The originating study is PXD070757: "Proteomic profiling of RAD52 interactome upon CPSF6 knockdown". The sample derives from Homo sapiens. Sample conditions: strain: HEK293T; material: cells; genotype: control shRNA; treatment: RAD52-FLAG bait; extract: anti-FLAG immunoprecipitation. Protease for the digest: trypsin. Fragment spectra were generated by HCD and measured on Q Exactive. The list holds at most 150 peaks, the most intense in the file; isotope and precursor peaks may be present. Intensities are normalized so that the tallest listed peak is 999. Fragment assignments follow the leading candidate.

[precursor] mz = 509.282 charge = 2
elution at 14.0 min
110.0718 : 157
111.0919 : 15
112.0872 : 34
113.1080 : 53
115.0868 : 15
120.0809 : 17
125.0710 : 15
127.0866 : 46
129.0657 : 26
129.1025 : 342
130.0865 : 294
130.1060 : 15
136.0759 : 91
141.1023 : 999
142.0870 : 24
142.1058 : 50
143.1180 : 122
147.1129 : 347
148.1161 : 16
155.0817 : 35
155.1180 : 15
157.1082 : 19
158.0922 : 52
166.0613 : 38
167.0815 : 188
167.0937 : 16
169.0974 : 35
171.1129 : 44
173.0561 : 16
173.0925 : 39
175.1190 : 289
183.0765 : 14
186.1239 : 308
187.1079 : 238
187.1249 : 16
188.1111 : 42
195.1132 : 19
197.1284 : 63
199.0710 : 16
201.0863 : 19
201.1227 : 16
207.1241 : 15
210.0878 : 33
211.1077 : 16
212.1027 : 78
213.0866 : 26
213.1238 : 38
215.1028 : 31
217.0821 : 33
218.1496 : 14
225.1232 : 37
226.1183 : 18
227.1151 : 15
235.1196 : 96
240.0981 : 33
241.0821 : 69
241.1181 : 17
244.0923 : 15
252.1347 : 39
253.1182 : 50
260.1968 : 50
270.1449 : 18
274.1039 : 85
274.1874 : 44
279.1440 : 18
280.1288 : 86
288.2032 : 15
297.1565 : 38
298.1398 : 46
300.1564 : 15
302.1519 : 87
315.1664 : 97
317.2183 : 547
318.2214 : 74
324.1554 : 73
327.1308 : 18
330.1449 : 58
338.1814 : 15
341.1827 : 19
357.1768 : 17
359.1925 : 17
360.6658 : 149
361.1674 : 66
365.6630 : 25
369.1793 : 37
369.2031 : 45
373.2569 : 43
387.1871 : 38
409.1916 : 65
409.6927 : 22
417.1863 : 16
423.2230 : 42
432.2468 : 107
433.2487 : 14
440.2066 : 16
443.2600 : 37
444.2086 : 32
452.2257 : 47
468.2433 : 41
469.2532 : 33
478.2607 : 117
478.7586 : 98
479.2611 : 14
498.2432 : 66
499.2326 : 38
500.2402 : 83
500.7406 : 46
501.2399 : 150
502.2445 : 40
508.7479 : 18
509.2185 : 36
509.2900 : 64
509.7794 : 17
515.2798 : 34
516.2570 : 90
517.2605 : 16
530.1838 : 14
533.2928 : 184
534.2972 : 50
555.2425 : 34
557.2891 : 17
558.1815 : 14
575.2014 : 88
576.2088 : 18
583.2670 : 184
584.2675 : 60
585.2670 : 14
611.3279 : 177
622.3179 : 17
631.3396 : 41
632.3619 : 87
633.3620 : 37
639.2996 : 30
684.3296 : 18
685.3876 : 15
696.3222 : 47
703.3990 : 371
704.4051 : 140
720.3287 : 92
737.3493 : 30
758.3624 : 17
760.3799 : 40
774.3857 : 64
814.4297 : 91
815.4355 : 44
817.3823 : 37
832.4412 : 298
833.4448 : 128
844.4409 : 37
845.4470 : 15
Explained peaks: 317.22 y3, 703.40 y7, 147.11 y1, 129.10 y1-18, 186.12 b1, 832.44 y8, 130.09 y1-17, 533.29 y5, 704.41 y7 M+1, 833.44 y8 M+1, 432.25 y4, 315.17 b2, 814.43 y8-18, 632.36 y6, 274.10 int. TDG, 318.22 y3 M+1, 534.30 y5 M+1, 260.20 y2, 298.14 b2-17, 815.44 y8-18 M+1, 468.24 b4-17, 387.19 int. AVTD, 297.16 b2-18, 369.18 b3-17, 633.36 y6 M+1, 515.28 y5-18, 758.36 b7, 187.12 b1 M+1, 148.12 y1 M+1, 130.11 y1-18 M+1, 685.39 y7-18, 300.16 int. EAV, 433.25 y4 M+1
Best candidate: (cam)-KEAVTDGLK
Probability: 0.85
Alternatives: none
Calculated monoisotopic mass: 1016.5502 Da
Bond coverage: 8 of 8
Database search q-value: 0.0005
Protein: DNA repair protein RAD52 homolog (RAD52, P43351)
Protein positions: 144-152
Taxon: Homo sapiens